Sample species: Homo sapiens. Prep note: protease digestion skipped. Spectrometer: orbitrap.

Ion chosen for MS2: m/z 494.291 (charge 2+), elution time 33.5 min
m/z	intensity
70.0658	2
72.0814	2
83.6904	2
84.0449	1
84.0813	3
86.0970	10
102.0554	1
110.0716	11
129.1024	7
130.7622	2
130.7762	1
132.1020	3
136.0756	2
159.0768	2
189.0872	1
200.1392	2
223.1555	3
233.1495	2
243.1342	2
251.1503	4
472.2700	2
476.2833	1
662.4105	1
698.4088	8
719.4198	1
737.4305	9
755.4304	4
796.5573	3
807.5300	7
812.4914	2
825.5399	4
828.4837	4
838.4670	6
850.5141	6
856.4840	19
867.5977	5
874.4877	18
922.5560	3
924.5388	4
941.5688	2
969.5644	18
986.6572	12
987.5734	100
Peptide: HLRYKGTL - 0.99
Mods: none
Monoisotopic mass: 986.5661 Da
Share of listed intensity explained: 65%
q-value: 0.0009
Protein's organism: Homo sapiens
Precursor neutral mass: 986.567 Da
Peaks accounted for: 84.0813 = imm(K-NH3), 86.0970 = imm(L/I), 110.0716 = imm(H), 132.1020 = y1, 136.0756 = imm(Y), 223.1555 = a2, 233.1495 = y2, 251.1503 = b2, 698.4088 = b5, 719.4198 = y6-H2O, 737.4305 = y6, 755.4304 = b6, 828.4837 = a7, 838.4670 = b7-H2O, 850.5141 = y7, 856.4840 = b7, 987.5734 = p